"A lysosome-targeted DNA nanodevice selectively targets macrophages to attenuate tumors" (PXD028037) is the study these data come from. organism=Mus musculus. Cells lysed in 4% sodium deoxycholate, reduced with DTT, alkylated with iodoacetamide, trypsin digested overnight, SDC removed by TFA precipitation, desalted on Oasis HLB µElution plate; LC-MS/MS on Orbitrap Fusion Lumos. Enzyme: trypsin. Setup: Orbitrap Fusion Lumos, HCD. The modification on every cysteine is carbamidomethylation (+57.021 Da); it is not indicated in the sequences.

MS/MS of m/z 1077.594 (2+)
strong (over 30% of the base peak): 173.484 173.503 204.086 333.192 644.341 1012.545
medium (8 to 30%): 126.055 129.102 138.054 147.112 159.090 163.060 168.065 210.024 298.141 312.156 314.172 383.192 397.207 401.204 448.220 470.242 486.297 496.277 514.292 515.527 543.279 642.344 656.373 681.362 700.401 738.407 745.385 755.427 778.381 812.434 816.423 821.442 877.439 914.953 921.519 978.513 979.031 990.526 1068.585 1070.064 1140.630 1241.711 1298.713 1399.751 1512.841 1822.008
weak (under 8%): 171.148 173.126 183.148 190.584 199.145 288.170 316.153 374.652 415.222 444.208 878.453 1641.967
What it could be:
- VVDSLQLTGTKPVATPVDWK (confidence 99%)
Molecular formula: C98H160N24O30; Calculated mass: 2153.1732 Da; Matched intensity: 57%; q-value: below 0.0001; Source protein: Peroxiredoxin-6 (Prdx6, O08709); Protein positions: 163-182; Residues whose order the peaks leave open: P12-V13, P16-V17
Identified fragments: 333.192 -> y(2); 644.341 -> y(5); 1012.545 -> y(9); 1399.751 -> y(13); 1298.713 -> y(12); 1068.585 -> precursor-H2O²⁺; 514.292 -> b(5); 448.220 -> y(3); 401.204 -> b(4); 1822.008 -> b(18); 312.156 -> internal PVD; 816.423 -> y(7); 1512.841 -> y(14); 642.344 -> b(6); 147.112 -> y(1); 745.385 -> y(6); 496.277 -> b(5)-H2O; 755.427 -> b(7); 978.513 -> y(18)²⁺; 314.172 -> b(3); 1241.711 -> y(11); 1140.630 -> y(10); 812.434 -> y(15)-NH3²⁺; 129.102 -> y(1)-H2O; 738.407 -> b(7)-NH3; 159.090 -> immonium W; 298.141 -> internal DSL-H2O; 383.192 -> b(4)-H2O; 199.145 -> b(2); 316.153 -> internal DSL; 444.208 -> internal DSLQ; 171.148 -> a(2)